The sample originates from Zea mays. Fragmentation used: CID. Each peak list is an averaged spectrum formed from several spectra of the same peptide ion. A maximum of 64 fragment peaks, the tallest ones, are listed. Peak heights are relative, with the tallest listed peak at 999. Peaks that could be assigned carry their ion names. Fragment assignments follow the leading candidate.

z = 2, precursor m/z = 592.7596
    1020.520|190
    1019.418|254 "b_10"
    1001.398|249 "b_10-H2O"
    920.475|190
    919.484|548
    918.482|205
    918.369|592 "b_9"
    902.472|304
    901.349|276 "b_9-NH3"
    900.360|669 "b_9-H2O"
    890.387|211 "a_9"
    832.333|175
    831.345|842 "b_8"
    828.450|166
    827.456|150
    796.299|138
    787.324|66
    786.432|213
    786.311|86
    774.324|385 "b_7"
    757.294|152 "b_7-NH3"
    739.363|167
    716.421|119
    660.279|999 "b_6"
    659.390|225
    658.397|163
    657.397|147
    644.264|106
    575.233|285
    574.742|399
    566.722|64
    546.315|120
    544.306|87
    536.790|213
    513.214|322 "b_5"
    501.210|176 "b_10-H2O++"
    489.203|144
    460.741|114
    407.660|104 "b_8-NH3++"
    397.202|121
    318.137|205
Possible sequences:
1) GHNFGFNGSTF (confidence 99%)
Mods: none; Formula: C54H69N15O16; Calculated monoisotopic mass: 1183.5047 Da; Bond coverage: 6 of 10; Stretches of unproven order: G1-G5